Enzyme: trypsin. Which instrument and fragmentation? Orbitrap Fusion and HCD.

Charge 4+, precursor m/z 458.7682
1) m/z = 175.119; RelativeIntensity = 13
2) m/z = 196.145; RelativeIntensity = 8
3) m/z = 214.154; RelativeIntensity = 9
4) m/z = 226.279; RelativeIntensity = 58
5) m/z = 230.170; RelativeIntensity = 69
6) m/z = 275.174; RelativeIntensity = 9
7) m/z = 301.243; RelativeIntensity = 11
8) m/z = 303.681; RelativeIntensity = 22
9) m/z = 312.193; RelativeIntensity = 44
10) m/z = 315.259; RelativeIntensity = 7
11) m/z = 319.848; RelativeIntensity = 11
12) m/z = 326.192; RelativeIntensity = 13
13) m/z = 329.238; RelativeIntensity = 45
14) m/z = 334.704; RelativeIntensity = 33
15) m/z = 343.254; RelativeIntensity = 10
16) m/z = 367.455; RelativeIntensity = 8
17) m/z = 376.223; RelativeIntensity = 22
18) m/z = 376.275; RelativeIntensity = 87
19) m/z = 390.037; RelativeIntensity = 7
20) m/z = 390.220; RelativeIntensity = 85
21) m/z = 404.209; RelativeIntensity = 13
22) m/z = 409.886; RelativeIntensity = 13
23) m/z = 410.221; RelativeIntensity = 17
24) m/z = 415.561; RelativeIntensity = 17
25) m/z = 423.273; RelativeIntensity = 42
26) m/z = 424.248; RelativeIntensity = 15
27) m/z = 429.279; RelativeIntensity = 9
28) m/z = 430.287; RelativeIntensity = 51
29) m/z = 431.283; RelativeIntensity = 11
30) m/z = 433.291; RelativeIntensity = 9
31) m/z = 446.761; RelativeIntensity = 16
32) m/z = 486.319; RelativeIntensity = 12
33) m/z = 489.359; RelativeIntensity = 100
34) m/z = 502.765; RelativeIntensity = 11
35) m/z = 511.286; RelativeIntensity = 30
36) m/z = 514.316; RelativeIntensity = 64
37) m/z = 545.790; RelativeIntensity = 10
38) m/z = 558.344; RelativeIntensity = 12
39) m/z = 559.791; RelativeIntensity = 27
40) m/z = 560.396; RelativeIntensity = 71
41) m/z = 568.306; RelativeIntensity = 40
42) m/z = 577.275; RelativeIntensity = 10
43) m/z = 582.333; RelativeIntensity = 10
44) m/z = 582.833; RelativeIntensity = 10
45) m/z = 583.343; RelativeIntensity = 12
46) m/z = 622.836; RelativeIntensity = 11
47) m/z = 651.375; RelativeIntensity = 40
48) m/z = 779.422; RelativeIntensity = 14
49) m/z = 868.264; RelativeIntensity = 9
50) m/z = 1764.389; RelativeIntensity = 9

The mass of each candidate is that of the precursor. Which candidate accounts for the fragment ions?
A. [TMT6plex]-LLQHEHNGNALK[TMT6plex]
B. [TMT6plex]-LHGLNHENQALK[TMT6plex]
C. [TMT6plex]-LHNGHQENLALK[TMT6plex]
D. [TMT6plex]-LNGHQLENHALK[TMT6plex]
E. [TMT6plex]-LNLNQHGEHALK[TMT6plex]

D ([TMT6plex]-LNGHQLENHALK[TMT6plex]). Ion matches (b and y): 4 for A, 4 for B, 6 for C, 11 for D and 5 for E.

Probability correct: 0.99
Peaks accounted for:
* 230.170 = whole tag
* 315.259 = a1
* 326.192 = b4++
* 343.254 = b1
* 376.275 = y1
* 390.220 = b5++
* 446.761 = b6++
* 486.319 = a3
* 489.359 = y2
* 502.765 = b7-NH3++
* 511.286 = b7++
* 514.316 = b3
* 559.791 = b8-NH3++
* 560.396 = y3
* 568.306 = b8++
* 582.333 = y8-H2O++
* 582.833 = y8-NH3++
* 651.375 = b4